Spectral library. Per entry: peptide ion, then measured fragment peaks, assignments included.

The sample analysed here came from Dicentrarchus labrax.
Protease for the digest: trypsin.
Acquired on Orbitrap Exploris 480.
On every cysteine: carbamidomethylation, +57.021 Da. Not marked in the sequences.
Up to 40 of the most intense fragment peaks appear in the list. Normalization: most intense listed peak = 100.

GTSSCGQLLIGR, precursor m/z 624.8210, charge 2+
#1 120.081(32)
#2 129.102(16)
#3 130.086(8)
#4 131.081(23) a2
#5 133.043(12) immonium C(cam)
#6 136.075(9)
#7 141.066(11) b2-H2O
#8 147.113(20)
#9 150.055(8)
#10 159.076(26) b2
#11 169.134(8)
#12 175.119(11) y1
#13 183.077(7)
#14 210.087(9)
#15 219.149(22)
#16 228.098(22) b3-H2O
#17 232.141(83) y2
#18 244.165(25)
#19 247.143(7)
#20 260.197(16)
#21 297.120(6)
#22 315.130(9) b4-H2O
#23 317.090(8)
#24 345.225(50) y3
#25 346.119(9) CGQ internal
#26 458.308(44) y4
#27 458.756(10) y8^2
#28 459.320(8)
#29 464.251(7)
#30 571.392(40) y5
#31 579.276(8)
#32 699.454(20) y6
#33 739.449(7) y7-NH3
#34 756.473(100) y7
#35 814.392(9)
#36 842.441(6)
#37 916.504(64) y8
#38 989.472(29)
#39 1003.534(43) y9
#40 1090.571(33) y10
Posterior probability: 99%

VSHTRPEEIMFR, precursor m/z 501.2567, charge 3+
#1 120.081(48) immonium F
#2 129.102(91)
#3 130.086(31)
#4 131.118(24)
#5 136.076(14)
#6 143.081(19)
#7 147.113(55)
#8 159.113(19) a2
#9 166.085(18)
#10 175.119(61) y1
#11 178.064(18)
#12 187.108(15) b2
#13 203.102(23)
#14 225.097(22)
#15 239.114(18)
#16 244.166(30)
#17 260.198(14)
#18 274.187(19)
#19 412.255(13)
#20 433.220(33)
#21 439.224(83) y10^3
#22 462.231(40)
#23 468.234(60) y11^3
#24 492.232(49)
#25 492.740(15)
#26 539.282(16) y8^2
#27 549.315(47)
#28 589.803(100) y9^2
#29 604.316(21)
#30 604.816(31)
#31 658.334(54) y10^2
#32 693.338(17) y11-NH3^2
#33 695.357(13) y5
#34 701.848(67) y11^2
#35 742.280(16)
#36 756.436(20)
#37 760.353(19)
#38 763.357(15)
#39 864.417(20)
#40 921.443(23) y7
Posterior probability: 99%